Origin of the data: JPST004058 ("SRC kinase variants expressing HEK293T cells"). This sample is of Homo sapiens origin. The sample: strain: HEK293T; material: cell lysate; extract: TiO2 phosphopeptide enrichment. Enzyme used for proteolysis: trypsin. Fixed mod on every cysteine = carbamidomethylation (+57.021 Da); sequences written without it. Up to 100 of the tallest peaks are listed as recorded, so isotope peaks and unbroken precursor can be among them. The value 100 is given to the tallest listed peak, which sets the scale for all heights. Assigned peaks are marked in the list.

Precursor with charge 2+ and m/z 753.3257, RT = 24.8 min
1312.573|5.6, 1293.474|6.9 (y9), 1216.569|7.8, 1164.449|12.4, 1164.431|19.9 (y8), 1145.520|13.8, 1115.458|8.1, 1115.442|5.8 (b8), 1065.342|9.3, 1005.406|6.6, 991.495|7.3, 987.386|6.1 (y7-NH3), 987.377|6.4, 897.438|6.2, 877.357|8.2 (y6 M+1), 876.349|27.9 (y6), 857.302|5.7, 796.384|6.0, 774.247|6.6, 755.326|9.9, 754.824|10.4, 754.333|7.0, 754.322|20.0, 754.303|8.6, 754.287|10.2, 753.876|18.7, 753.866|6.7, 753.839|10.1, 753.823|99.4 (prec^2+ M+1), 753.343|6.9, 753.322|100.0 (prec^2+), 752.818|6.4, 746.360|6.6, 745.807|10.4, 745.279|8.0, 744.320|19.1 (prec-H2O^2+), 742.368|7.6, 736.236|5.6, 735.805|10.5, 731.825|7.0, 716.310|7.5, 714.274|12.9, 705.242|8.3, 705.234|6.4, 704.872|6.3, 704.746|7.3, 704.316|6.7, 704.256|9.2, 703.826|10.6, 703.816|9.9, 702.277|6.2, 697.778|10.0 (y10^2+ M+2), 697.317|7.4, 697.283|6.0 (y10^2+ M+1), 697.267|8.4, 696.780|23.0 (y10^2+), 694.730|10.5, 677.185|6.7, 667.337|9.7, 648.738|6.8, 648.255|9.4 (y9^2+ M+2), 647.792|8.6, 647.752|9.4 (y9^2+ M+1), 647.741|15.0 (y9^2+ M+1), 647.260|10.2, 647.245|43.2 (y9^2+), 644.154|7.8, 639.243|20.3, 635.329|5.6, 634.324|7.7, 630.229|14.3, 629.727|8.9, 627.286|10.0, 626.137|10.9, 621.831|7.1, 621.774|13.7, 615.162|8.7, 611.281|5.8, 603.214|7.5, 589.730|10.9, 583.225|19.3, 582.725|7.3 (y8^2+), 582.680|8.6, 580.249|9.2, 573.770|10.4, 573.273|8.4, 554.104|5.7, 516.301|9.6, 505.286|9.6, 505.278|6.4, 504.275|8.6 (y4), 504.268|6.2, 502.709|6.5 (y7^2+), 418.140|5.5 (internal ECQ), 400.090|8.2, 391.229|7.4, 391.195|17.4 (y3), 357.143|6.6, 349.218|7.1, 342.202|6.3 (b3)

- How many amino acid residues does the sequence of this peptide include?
  Length: 11 residues.

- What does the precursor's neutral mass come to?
  With 1.00728 as the proton mass, (m/z − 1.00728) × 2 = 1504.637 Da.

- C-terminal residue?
  Arginine, written R.

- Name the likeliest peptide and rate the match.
  LVECQY[+79.9663]ELTDR
Chance of being right: 0.99

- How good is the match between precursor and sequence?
  A theoretical m/z of 753.3207 puts the error at +6.6 ppm.

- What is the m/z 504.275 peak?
  The m/z 504.275 peak is y4, meaning the last 4 residues (LTDR), charge 1+.

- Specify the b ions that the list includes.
  b3 and b8.

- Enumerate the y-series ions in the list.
  y3, y4, y6, y7, y8, y9 and y10.